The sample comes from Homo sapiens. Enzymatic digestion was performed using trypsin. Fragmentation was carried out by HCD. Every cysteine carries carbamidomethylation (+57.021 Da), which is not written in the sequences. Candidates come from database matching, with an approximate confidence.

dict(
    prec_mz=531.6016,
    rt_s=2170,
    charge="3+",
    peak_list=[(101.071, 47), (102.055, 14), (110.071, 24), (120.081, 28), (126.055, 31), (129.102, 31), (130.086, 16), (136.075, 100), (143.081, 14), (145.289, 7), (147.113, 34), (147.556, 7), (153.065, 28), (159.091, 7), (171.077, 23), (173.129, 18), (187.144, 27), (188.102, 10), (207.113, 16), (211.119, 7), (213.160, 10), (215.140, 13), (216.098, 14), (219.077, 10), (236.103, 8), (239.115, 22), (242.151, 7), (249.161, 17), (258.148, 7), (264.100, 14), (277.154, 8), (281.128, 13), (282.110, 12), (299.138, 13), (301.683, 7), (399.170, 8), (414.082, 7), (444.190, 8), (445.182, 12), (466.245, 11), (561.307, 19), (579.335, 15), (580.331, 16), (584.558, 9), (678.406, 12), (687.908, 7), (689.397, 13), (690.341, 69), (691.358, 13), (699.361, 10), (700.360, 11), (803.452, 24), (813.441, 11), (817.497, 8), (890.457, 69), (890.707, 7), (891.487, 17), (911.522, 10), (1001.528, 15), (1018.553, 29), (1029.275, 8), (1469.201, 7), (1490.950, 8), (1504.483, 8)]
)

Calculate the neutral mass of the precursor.
1591.783 Da, the result of (m/z minus 1.00728) times 3.

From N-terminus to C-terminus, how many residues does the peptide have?
12 residues long.

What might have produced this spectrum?
(+42.01)-QQYLQSIEEREK - high, 99%

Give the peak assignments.
y1 +K at 147.113; y5 at 690.341; y7 +SI at 890.457; b1 +(+42.01)-Q at 171.077; b2 +Q at 299.138; y1-H2O at 129.102; y1-NH3 at 130.086; y2-H2O at 258.148; b2-H2O at 281.128; b2-NH3 at 282.110; b3-H2O at 444.190; a1 at 143.081; immonium Q at 101.071; immonium E at 102.055; immonium Y at 136.075

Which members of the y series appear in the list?
y1, y5 and y7.

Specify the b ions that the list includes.
b1 and b2.

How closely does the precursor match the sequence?
Calculation gives m/z 531.6020, hence an error of -0.8 ppm.